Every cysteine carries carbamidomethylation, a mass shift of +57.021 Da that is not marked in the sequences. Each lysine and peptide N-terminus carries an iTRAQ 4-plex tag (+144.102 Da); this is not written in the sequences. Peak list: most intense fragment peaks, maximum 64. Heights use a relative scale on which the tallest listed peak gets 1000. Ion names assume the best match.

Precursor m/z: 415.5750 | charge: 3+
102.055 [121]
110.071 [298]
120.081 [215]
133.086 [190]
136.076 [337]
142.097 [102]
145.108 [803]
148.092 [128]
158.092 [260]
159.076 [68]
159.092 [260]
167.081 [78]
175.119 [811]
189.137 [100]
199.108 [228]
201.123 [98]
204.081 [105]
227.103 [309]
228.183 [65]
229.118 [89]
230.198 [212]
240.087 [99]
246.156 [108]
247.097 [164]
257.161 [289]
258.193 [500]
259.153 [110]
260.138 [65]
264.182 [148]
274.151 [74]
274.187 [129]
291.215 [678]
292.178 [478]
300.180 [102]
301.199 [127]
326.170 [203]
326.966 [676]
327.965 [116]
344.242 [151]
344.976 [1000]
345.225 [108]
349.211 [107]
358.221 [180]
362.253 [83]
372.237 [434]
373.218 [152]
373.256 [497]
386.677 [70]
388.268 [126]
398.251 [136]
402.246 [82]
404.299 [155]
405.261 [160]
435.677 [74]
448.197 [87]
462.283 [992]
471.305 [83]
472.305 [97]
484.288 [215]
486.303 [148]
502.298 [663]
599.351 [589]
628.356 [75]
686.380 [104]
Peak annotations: 102.055 imm(E) | 120.081 imm(F) | 145.108 whole tag | 158.092 y1-NH3 | 175.119 y1 | 257.161 y2-NH3 | 264.182 a1 | 274.187 y2 | 292.178 b1 | 300.180 y5²⁺ | 326.170 internal PEV | 373.256 y3 | 405.261 b2 | 462.283 b3 | 484.288 y4-H2O | 502.298 y4 | 599.351 y5 | 628.356 b5-H2O | 686.380 y6
Sequence: FIGPSPEVVR - 99%
Intensity explained: 44%; Backbone bonds with an ion: 9 of 9; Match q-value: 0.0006; Observed mass: 1243.703 Da

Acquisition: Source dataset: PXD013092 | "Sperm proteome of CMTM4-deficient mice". Sample: Mus musculus. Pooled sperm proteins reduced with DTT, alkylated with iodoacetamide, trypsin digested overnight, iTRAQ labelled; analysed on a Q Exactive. Sample conditions: material: sperm; itraq mix: Cmtm4 knockout and wild type. Protease for the digest: trypsin. Which instrument? Q Exactive.